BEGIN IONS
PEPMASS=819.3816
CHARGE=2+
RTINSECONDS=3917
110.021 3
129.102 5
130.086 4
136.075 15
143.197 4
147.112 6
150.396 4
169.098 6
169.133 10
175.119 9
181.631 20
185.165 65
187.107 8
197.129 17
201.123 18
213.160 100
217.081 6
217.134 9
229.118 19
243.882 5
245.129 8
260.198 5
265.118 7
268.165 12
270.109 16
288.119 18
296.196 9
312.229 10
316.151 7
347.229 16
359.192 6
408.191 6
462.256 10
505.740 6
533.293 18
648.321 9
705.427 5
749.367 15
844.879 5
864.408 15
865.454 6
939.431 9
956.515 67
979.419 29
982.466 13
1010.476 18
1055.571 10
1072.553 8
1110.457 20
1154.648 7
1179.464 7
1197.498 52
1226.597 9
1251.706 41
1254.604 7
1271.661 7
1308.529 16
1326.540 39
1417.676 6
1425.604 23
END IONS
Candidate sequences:
1. VLVESMDDTDADSLK | confident, 99%
Molecular formula: C67H112N16O29S
Theoretical neutral mass: 1636.7502 Da
Precursor error: -0.9 ppm
Matched intensity: 57%
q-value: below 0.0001
Measured neutral mass: 1636.749 Da
Explained peaks: 129.102 (y1-18) | 130.086 (y1-17) | 147.112 (y1) | 185.165 (a2) | 201.123 (int. SL) | 213.160 (b2) | 217.081 (int. ES) | 229.118 (int. VE) | 260.198 (y2) | 270.109 (int. TDA-18) | 288.119 (int. TDA) | 312.229 (b3) | 316.151 (int. VES) | 347.229 (y3) | 462.256 (y4) | 533.293 (y5) | 648.321 (y6) | 749.367 (y7) | 979.419 (y9) | 1110.457 (y10) | 1197.498 (y11) | 1308.529 (y12-18) | 1326.540 (y12) | 1425.604 (y13)

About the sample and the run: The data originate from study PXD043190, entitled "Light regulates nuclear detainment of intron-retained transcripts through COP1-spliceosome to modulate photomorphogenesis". Sample: Arabidopsis thaliana. Conditions of this sample: genotype: DCS2 overexpression (YFP tag); treatment: immunoprecipitation bait DCS2 (YFP tag). Proteins were subjected to digestion with trypsin. How were the spectra acquired? On Orbitrap Fusion, using HCD.